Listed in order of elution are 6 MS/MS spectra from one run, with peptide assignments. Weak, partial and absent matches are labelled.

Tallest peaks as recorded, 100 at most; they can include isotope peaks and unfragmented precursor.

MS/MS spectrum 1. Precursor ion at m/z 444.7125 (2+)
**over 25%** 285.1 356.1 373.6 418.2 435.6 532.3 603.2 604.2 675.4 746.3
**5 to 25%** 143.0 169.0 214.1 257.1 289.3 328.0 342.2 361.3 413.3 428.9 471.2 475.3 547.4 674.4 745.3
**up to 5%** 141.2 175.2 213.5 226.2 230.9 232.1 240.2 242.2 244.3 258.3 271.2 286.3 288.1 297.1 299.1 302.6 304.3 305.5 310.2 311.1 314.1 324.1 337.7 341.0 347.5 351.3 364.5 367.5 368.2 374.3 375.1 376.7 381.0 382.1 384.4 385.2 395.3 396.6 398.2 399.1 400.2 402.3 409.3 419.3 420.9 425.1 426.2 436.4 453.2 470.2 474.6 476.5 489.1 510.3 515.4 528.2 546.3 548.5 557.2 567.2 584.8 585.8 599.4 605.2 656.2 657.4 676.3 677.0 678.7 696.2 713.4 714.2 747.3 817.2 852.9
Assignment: AAAQEENR [firm, 99%]
Modifications: none | Molecular formula: C34H57N13O15 | Theoretical neutral mass: 887.4097 Da | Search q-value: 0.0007 | Species: Nephila pilipes | Observed mass: 887.410 Da
Identified fragments: 143.0 b2; 214.1 b3; 289.3 y2; 342.2 b4; 373.6 y6++; 409.3 y7++; 418.2 y3; 419.3 y3 iso1; 435.6 p-H2O++; 453.2 b5-H2O; 471.2 b5; 547.4 y4; 548.5 y4 iso1; 675.4 y5; 676.3 y5 iso1; 714.2 b7; 746.3 y6; 747.3 y6 iso1

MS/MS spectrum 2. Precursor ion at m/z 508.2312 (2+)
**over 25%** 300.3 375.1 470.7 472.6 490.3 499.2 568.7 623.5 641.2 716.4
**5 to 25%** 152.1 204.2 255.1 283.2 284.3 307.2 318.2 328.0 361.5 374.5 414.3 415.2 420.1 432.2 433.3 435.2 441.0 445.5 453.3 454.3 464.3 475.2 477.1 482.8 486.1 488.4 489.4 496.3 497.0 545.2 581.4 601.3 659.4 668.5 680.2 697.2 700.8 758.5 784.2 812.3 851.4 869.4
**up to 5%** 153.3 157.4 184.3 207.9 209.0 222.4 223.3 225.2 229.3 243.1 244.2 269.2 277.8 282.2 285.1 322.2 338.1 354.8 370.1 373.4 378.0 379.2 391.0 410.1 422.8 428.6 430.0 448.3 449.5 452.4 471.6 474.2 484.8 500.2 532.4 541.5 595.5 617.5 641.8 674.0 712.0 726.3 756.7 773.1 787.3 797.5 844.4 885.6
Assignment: no confident match
Observed mass: 1014.448 Da

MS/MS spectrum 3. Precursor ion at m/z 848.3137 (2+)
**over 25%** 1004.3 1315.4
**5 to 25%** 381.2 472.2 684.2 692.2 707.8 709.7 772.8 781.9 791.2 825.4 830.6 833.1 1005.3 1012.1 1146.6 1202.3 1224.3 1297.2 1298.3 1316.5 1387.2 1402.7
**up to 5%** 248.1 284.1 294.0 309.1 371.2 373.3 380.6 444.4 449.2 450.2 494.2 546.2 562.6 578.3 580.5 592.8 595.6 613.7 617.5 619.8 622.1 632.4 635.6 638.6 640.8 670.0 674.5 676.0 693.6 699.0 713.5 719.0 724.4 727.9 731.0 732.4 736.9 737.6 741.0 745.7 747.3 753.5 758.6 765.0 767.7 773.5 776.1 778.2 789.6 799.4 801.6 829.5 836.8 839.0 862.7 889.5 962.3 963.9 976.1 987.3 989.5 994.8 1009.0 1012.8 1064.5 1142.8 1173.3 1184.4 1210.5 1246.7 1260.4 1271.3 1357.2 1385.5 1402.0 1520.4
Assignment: NGHYPDC[Carbamidomethyl]C[Carbamidomethyl]PTISC[Carbamidomethyl]D [firm, 98%]
Modifications: carbamidomethylation on C7, carbamidomethylation on C8 and carbamidomethylation on C13 | Molecular formula: C67H98N20O26S3 | Theoretical neutral mass: 1694.6123 Da | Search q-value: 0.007 | Species: Nephila pilipes | Observed mass: 1694.613 Da
Identified fragments: 309.1 b3; 381.2 y3; 472.2 b4; 494.2 y4; 684.2 b6; 692.2 y6; 772.8 b13-H2O++; 781.9 b13++; 791.2 y13++; 987.3 b8-NH3; 1004.3 b8; 1005.3 b8 iso1; 1012.1 y8; 1184.4 b10-H2O; 1202.3 b10; 1224.3 y10; 1315.4 b11; 1316.5 b11 iso1; 1385.5 b12-NH3; 1402.7 b12

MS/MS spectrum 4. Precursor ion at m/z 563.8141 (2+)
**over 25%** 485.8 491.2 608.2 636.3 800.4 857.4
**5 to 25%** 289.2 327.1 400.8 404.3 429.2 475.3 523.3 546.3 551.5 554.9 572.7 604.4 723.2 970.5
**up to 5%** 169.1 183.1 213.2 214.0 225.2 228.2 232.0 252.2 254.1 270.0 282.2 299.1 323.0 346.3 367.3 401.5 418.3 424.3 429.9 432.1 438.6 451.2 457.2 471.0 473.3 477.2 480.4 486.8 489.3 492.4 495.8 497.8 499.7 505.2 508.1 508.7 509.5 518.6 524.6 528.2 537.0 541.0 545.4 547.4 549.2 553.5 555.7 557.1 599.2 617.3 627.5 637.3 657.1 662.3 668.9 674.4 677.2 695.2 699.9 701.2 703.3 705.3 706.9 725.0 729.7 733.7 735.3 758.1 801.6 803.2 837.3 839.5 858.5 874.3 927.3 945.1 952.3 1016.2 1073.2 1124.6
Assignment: GVLGPVISNDR [firm, 99%]
Modifications: none | Molecular formula: C48H83N15O16 | Theoretical neutral mass: 1125.6142 Da | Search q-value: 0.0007 | Species: Nephila pilipes | Observed mass: 1125.614 Da
Identified fragments: 270.0 b3; 299.1 a4; 327.1 b4; 400.8 y7++; 404.3 y3; 429.2 y8++; 473.3 y4-H2O; 485.8 y9++; 491.2 y4; 492.4 y4 iso1; 523.3 b6; 554.9 p-H2O++; 604.4 y5; 636.3 b7; 637.3 b7 iso1; 723.2 b8; 800.4 y7; 857.4 y8; 858.5 y8 iso1; 970.5 y9

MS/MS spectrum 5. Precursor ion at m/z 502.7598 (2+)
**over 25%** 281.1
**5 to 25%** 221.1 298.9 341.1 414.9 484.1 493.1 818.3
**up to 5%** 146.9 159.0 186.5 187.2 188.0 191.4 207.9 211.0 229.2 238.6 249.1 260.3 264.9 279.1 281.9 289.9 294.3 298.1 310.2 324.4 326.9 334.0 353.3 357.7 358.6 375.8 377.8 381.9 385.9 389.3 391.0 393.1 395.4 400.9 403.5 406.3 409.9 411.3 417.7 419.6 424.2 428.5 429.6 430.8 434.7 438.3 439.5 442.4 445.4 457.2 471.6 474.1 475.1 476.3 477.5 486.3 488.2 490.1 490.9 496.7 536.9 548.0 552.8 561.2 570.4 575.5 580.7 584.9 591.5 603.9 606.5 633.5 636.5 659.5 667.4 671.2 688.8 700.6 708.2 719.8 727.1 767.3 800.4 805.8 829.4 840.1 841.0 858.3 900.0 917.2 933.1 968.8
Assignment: SVM[Oxidation]TIFYK [good, 90%]
Modifications: oxidation on M3 | Molecular formula: C47H73N9O13S | Theoretical neutral mass: 1003.5049 Da | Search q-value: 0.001 | Species: Nephila pilipes | Observed mass: 1003.505 Da
Identified fragments: 159.0 a2; 457.2 y3; 671.2 y5; 818.3 y6

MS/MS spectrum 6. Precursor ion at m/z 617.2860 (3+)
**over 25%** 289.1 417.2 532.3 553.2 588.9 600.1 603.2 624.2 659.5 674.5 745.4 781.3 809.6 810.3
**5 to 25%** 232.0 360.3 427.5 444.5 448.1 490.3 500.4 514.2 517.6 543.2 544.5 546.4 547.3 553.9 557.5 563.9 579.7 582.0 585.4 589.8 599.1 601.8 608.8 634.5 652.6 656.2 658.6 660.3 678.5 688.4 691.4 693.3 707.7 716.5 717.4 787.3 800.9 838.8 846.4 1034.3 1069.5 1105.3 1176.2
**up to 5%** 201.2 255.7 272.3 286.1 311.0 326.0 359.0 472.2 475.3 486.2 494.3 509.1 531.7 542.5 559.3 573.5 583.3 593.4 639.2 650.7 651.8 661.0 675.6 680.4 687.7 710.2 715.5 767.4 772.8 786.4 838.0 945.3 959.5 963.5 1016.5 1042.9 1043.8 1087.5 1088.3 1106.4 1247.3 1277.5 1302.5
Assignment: unknown
Observed mass: 1848.836 Da

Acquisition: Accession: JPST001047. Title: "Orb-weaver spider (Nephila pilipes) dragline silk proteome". Organism: Nephila pilipes. Proteomic characterisation of dragline silk from the orb-weaver spider Nephila pilipes. Three silk samples were each analysed in three repeated injections; there are no experimental groups. Recorded for this sample: material: dragline silk. For digestion, trypsin was used. Data acquired on LTQ Orbitrap. MS2 resolution: low (0.5 m/z tolerance).